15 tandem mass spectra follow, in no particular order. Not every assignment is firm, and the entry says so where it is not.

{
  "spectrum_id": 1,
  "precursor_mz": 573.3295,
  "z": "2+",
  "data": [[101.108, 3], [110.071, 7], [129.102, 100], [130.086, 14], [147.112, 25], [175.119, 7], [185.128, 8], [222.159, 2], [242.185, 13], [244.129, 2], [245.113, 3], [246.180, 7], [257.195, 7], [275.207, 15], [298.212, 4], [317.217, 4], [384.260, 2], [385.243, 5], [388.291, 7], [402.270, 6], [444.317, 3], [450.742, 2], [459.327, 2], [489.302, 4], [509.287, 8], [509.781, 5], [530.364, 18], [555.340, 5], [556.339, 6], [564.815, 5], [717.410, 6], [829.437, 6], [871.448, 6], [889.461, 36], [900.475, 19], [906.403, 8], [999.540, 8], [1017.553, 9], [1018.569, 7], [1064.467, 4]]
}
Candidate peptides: {"KKGDLDTAAVK": "almost certain, 99%"}
Calculated monoisotopic mass: 1144.6452 Da
Cleavages seen: 7 of 10
Measured neutral mass: 1144.644 Da
Residues whose order the peaks leave open: G3-D4, L5-D6, T7-A8
Explained peaks: 129.102 y1-H2O; 889.461 y9; 147.112 y1; 900.475 b9; 130.086 y1-NH3; 1017.553 y10; 999.540 b10; 509.287 y10²⁺; 257.195 b2; 246.180 y2; 717.410 y7; 871.448 y9-H2O; 829.437 b8; 564.815 precursor-NH3²⁺; 489.302 y5; 317.217 y3; 101.108 a1; 450.742 b9²⁺; 244.129 int(TAA)

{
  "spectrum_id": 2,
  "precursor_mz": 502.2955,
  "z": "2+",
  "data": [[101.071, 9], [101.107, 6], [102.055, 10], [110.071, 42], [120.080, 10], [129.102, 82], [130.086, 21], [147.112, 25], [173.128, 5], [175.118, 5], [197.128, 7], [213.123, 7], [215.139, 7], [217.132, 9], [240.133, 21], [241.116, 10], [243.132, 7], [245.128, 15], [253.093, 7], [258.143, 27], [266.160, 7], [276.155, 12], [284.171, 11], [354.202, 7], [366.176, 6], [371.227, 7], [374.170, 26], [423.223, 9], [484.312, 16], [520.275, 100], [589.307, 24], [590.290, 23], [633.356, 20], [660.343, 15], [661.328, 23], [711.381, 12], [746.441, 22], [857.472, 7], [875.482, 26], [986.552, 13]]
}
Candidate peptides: {"KEILPFEK": "almost certain, 99%"}
Calculated monoisotopic mass: 1002.5750 Da
Cleavages seen: 7 of 7
Measured neutral mass: 1002.576 Da
Residues whose order the peaks leave open: none
Explained peaks: 520.275 y4; 129.102 y1-H2O; 258.143 b2; 875.482 y7; 374.170 int(PFE); 147.112 y1; 746.441 y6; 130.086 y1-NH3; 240.133 b2-H2O; 633.356 y5; 484.312 b4; 245.128 int(PF); 276.155 y2; 102.055 imm. E; 120.080 imm. F; 241.116 b2-NH3; 423.223 y3; 217.132 int(PF-CO); 215.139 int(EI-CO); 243.132 int(EI); 371.227 b3; 857.472 b7; 354.202 b3-NH3; 101.107 a1

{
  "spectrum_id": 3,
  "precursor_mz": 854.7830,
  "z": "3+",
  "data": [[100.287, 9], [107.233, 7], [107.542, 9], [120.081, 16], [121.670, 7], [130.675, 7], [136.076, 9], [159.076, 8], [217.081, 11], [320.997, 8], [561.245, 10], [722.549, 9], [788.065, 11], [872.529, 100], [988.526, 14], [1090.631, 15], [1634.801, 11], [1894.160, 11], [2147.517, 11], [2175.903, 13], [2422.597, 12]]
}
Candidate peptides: {"DETGAIFIDRDPAAFAPILNFLR": "about even, 60%"}
Measured neutral mass: 2561.327 Da
Explained peaks: 872.529 y7; 120.081 imm. F; 1090.631 y9; 988.526 y17²⁺; 217.081 a2; 159.076 int(TG)

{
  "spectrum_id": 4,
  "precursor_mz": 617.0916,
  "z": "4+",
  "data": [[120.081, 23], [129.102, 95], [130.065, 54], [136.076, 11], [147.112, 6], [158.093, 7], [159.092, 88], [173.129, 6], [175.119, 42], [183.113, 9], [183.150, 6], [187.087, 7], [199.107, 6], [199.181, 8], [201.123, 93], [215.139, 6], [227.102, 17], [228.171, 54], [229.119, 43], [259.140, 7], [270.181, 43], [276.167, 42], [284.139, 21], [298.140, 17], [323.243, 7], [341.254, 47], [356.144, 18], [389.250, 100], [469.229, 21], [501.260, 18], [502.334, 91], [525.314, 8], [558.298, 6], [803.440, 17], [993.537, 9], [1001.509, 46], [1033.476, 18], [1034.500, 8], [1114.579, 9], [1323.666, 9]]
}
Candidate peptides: {"VKIPEELKPWLVDDWDLITR": "highly likely, 90%"}
Calculated monoisotopic mass: 2464.3366 Da
Cleavages seen: 7 of 19
Measured neutral mass: 2464.337 Da
Residues whose order the peaks leave open: V1-K2, P4-D14, W15-D16
Explained peaks: 389.250 y3; 201.123 int(DL-CO); 502.334 y4; 159.092 imm. W; 228.171 b2; 341.254 b3; 229.119 int(DL); 175.119 y1; 276.167 y2; 284.139 int(PW); 469.229 int(IPEE); 356.144 int(PEE); 803.440 y6; 227.102 int(PE); 525.314 int(LKPW); 259.140 y2-NH3; 323.243 b3-H2O; 158.093 y1-NH3; 199.107 int(PE-CO); 215.139 int(IT)

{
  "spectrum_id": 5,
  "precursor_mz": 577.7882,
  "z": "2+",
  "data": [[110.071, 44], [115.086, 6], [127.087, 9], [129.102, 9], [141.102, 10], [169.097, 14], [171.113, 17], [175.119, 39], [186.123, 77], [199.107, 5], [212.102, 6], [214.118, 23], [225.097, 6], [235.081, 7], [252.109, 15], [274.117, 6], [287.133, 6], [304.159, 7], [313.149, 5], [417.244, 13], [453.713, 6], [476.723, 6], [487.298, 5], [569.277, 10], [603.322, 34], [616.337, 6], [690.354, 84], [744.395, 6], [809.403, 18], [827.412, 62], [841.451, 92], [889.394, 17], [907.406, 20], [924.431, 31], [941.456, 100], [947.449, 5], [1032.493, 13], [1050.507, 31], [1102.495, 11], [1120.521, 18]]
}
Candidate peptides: {"NVNHSWIER": "almost certain, 99%"}
Calculated monoisotopic mass: 1153.5629 Da
Cleavages seen: 7 of 8
Measured neutral mass: 1153.562 Da
Residues whose order the peaks leave open: N1-V2
Explained peaks: 941.456 y7; 690.354 y5; 186.123 a2; 827.412 y6; 110.071 imm. H; 175.119 y1; 603.322 y4; 924.431 y7-NH3; 214.118 b2; 809.403 y6-H2O; 252.109 int(NH); 417.244 y3; 569.277 precursor-NH3²⁺; 304.159 y2; 287.133 y2-NH3; 225.097 int(HS); 274.117 int(SW)

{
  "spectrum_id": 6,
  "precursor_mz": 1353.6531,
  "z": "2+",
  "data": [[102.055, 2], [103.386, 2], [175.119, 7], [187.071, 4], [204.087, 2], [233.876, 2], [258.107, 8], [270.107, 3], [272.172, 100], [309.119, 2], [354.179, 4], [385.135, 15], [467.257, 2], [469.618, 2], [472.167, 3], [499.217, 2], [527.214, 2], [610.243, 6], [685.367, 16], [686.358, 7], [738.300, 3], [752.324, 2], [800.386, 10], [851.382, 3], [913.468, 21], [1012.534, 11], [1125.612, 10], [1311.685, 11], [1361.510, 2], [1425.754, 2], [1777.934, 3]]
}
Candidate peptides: {"EAGEASPGDDPQQLWLVLDGIQDPR": "highly likely, 90%"}
Calculated monoisotopic mass: 2705.2933 Da
Cleavages seen: 10 of 24
Measured neutral mass: 2705.292 Da
Residues whose order the peaks leave open: E1-G3, E4-D10, P11-L14, G20-D23
Explained peaks: 272.172 y2; 913.468 y8; 685.367 y6; 385.135 int(PGDD); 1012.534 y9; 1311.685 y11; 1125.612 y10; 800.386 y7; 258.107 b3; 175.119 y1; 610.243 int(PGDDPQ); 187.071 int(GE); 270.107 int(PGD); 1777.934 y15; 467.257 int(PQQL); 527.214 b6-H2O; 102.055 a1

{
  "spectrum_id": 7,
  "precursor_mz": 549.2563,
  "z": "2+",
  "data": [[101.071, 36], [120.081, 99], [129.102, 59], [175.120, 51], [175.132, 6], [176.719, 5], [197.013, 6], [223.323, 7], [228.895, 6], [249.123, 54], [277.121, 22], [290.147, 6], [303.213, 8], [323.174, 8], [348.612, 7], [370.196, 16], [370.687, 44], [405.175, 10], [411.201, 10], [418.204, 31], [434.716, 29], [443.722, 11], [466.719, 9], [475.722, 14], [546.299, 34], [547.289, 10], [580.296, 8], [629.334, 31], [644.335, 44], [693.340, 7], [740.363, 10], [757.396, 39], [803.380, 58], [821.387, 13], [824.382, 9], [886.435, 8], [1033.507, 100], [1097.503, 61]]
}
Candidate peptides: {"FEQM[Oxidation]KQDR": "almost certain, 99%"}
Calculated monoisotopic mass: 1096.4971 Da
Cleavages seen: 7 of 7
Measured neutral mass: 1096.498 Da
Residues whose order the peaks leave open: none
Explained peaks: 120.081 imm. F; 1097.503 precursor; 803.380 y6-H2O; 249.123 a2; 175.120 y1; 757.396 y6-CH4SO; 101.071 imm. Q; 546.299 y4; 418.204 y3; 629.334 y5-CH4SO; 277.121 b2; 475.722 y7²⁺; 821.387 y6; 443.722 y7-CH4SO²⁺; 411.201 y6²⁺; 405.175 b3; 466.719 y7-H2O²⁺; 886.435 y7-CH4SO; 693.340 y5; 290.147 y2

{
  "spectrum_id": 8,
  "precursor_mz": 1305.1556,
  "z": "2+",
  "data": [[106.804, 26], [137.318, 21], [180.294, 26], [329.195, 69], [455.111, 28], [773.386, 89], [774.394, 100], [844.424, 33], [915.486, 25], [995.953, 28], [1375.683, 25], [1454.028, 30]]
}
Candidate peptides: {"ATEGILFFNLELSQMAAPAFEPGR": "about even, 60%"}
Measured neutral mass: 2608.297 Da
Explained peaks: 773.386 y7; 329.195 y3; 844.424 y8; 915.486 y9

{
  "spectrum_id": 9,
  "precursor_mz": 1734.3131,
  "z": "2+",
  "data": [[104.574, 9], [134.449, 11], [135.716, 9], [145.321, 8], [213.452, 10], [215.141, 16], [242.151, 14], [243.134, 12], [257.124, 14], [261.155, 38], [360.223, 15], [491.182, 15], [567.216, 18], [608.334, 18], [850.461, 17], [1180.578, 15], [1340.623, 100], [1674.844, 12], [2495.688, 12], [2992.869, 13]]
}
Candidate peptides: {"EIIQQGPDWLELSEMTEQPDYDLETFVNK": "highly likely, 90%"}
Calculated monoisotopic mass: 3466.6126 Da
Cleavages seen: 7 of 28
Measured neutral mass: 3466.612 Da
Residues whose order the peaks leave open: E1-I2, I3-L10, E11-Q18, P19-D22, L23-E24, T25-F26, N28-K29
Explained peaks: 1340.623 y11; 261.155 y2; 608.334 y5; 850.461 y7; 215.141 a2; 360.223 y3; 1180.578 b10; 257.124 int(QQ); 243.134 b2

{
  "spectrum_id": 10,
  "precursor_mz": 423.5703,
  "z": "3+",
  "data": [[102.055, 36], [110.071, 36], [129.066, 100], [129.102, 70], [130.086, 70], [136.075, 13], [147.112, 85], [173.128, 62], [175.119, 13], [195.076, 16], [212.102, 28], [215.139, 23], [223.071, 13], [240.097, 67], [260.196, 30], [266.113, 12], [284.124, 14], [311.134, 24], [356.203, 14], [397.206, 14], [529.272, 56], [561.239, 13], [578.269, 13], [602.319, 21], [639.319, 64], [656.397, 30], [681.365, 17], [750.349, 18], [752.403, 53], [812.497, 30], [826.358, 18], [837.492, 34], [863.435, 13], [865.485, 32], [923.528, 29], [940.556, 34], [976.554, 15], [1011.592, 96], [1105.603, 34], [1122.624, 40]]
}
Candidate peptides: {"EQAQRPGELLK": "almost certain, 99%"}
Calculated monoisotopic mass: 1267.6884 Da
Cleavages seen: 6 of 10
Measured neutral mass: 1267.689 Da
Residues whose order the peaks leave open: E1-Q2, P6-L9
Explained peaks: 1011.592 y9; 147.112 y1; 130.086 y1-NH3; 129.102 y1-H2O; 240.097 b2-H2O; 1122.624 y10-NH3; 102.055 a1; 940.556 y8; 812.497 y7; 260.196 y2; 656.397 y6; 923.528 y8-NH3; 311.134 b3-H2O; 750.349 b7-NH3; 284.124 int(PGE); 356.203 int(AQR); 397.206 int(PGEL); 266.113 int(PGE-H2O)

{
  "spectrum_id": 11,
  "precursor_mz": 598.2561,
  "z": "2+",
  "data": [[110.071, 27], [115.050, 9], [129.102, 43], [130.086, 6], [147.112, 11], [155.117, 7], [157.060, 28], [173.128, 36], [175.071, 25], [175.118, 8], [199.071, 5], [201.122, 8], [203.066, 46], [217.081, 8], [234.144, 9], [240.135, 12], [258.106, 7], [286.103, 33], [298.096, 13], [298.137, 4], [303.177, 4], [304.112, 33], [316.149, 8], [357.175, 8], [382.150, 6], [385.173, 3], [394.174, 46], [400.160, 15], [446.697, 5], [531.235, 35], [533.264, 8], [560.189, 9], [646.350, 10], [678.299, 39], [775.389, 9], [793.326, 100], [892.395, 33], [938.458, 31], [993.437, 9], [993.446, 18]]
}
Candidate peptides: {"SDTVDFHC[Carbamidomethyl]SK": "almost certain, 99%"}
Calculated monoisotopic mass: 1194.4975 Da
Cleavages seen: 8 of 9
Measured neutral mass: 1194.498 Da
Residues whose order the peaks leave open: S1-D2
Explained peaks: 793.326 y6; 203.066 b2; 394.174 y3; 129.102 y1-H2O; 678.299 y5; 173.128 int(TV-CO); 531.235 y4; 304.112 b3; 286.103 b3-H2O; 892.395 y7; 110.071 imm. H; 175.071 a2; 993.446 y8; 400.160 int(DFH); 298.096 int(HC[Carbamidomethyl]); 147.112 y1; 560.189 int(DFHC[Carbamidomethyl]); 234.144 y2; 316.149 int(DTV); 217.081 int(DT); 201.122 int(TV); 130.086 y1-NH3; 199.071 int(DT-H2O); 446.697 y7²⁺; 298.137 int(DTV-H2O); 385.173 b4-H2O

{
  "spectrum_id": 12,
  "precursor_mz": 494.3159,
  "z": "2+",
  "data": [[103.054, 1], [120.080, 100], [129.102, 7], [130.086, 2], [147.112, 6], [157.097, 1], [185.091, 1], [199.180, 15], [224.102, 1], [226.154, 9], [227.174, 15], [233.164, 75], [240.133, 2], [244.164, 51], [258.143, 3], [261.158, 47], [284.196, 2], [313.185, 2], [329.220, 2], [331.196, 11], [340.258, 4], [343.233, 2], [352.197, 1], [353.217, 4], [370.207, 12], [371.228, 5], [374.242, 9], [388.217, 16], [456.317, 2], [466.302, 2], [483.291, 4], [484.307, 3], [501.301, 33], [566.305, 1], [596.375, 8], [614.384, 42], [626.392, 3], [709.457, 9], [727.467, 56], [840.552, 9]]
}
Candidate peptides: {"FLILLGSPK": "almost certain, 99%"}
Calculated monoisotopic mass: 986.6165 Da
Cleavages seen: 8 of 8
Measured neutral mass: 986.617 Da
Residues whose order the peaks leave open: none
Explained peaks: 120.080 imm. F; 233.164 a2; 727.467 y7; 244.164 y2; 261.158 b2; 614.384 y6; 501.301 y5; 388.217 y4; 227.174 int(LI); 199.180 int(LI-CO); 370.207 y4-H2O; 331.196 y3; 840.552 y8; 226.154 y2-H2O; 709.457 y7-H2O; 374.242 b3; 596.375 y6-H2O; 129.102 y1-H2O; 147.112 y1; 371.228 int(LLGS); 340.258 int(LIL); 483.291 y5-H2O; 258.143 int(LGS); 313.185 y3-H2O; 130.086 y1-NH3; 240.133 int(LGS-H2O); 284.196 int(LLG); 185.091 int(SP); 157.097 int(SP-CO)

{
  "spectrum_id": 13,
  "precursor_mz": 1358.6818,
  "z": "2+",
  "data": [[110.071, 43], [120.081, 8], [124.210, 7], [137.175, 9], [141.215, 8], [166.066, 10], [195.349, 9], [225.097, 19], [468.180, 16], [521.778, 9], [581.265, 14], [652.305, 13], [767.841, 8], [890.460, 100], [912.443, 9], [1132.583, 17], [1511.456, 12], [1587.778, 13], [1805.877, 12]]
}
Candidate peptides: {"HSQDLAFLSMLNDIAAVPATAMPFR": "highly likely, 90%"}
Calculated monoisotopic mass: 2715.3513 Da
Cleavages seen: 6 of 24
Measured neutral mass: 2715.349 Da
Residues whose order the peaks leave open: H1-S2, Q3-D4, F7-L8, S9-V17, P18-R25
Explained peaks: 890.460 y8; 110.071 imm. H; 225.097 b2; 468.180 b4; 581.265 b5; 652.305 b6; 912.443 b8; 120.081 imm. F

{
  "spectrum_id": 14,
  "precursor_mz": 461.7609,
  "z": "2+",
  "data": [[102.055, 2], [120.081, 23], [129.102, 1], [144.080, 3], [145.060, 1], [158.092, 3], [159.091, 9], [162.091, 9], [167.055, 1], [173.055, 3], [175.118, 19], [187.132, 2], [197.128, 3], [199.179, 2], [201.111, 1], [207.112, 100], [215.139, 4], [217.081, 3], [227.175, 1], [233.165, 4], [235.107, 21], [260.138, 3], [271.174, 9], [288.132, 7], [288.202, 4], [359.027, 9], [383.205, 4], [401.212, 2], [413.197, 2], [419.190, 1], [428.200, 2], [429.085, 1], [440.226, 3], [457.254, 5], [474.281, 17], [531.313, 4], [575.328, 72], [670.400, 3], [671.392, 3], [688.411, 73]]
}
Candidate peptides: {"SFITWLR": "almost certain, 99%"}
Calculated monoisotopic mass: 921.5072 Da
Cleavages seen: 5 of 6
Measured neutral mass: 921.507 Da
Residues whose order the peaks leave open: S1-F2
Explained peaks: 207.112 a2; 688.411 y5; 575.328 y4; 120.081 imm. F; 235.107 b2; 175.118 y1; 474.281 y3; 271.174 y2-NH3; 159.091 imm. W; 288.132 int(TW); 457.254 y3-NH3; 215.139 int(IT); 288.202 y2; 670.400 y5-H2O; 158.092 y1-NH3; 260.138 int(TW-CO); 197.128 int(IT-H2O)

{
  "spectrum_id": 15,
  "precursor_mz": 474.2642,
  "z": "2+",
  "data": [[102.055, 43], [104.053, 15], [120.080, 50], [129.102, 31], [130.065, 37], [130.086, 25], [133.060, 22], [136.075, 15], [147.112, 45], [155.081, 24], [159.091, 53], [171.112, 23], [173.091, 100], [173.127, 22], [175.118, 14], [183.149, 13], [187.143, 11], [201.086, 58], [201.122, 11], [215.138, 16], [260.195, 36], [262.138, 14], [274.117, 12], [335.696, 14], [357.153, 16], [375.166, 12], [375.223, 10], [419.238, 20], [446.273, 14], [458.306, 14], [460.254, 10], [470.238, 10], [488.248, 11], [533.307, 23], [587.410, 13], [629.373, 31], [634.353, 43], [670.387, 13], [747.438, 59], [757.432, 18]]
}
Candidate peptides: {"AELTSWIK": "almost certain, 99%"}
Calculated monoisotopic mass: 946.5124 Da
Cleavages seen: 6 of 7
Measured neutral mass: 946.514 Da
Residues whose order the peaks leave open: A1-E2
Explained peaks: 173.091 a2; 747.438 y6; 201.086 b2; 159.091 imm. W; 147.112 y1; 102.055 imm. E; 634.353 y5; 260.195 y2; 129.102 y1-H2O; 130.086 y1-NH3; 533.307 y4; 215.138 int(LT); 357.153 int(TSW-H2O); 446.273 y3; 375.166 int(TSW); 274.117 int(SW); 187.143 int(LT-CO); 488.248 int(LTSW)

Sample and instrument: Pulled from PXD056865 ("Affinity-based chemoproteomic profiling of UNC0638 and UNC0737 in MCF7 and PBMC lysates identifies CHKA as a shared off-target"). organism=Homo sapiens. Proteolysis was carried out with trypsin. Spectra from Q Exactive. Fragment peaks have been charge-reduced to 1+ wherever their charge could be determined.